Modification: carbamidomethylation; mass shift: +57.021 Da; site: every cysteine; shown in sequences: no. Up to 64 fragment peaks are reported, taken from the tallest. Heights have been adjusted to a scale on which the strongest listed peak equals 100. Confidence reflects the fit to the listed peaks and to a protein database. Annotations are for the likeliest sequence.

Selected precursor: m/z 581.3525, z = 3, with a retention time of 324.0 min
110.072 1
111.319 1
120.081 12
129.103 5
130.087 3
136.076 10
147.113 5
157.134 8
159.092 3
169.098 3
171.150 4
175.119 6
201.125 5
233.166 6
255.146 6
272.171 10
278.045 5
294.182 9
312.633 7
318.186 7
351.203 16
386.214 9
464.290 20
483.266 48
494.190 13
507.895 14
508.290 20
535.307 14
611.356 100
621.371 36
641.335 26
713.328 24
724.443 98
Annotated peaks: 147.113 y1 +K | 294.182 y2 +F | 351.203 y3 +G | 464.290 y4 +L | 611.356 y5 +F | 724.443 y6 +L | 508.290 b5 | 621.371 b6 +I | 129.103 y1-H2O | 130.087 y1-NH3 | 110.072 immonium H | 120.081 immonium F
Match: VLHSAILGNLLFLGFK
Est. probability: 99%
Elemental formula: C85H136N20O19
Theoretical neutral mass: 1741.0291 Da
Precursor error: +3.8 ppm
Cleavages seen: 8 of 15
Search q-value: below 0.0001
Precursor neutral mass: 1741.036 Da
Stretches of unproven order: V1-A5, L7-L10

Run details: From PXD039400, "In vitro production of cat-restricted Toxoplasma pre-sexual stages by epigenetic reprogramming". The study covers Homo sapiens and Toxoplasma gondii RH. Conditions of this sample: strain: RH AP2XII-1 mAID / AP2XI-2 mAID; material: infected human foreskin fibroblast cells; genotype: AP2XII-1 and AP2XI-2 conditional double knockdown (auxin-inducible degron); treatment: indole-3-acetic acid (AP2 depletion); time: 48 h; medium: DMEM with 10% fetal bovine serum. Proteins were proteolysed with trypsin. Data were collected on Q Exactive HF.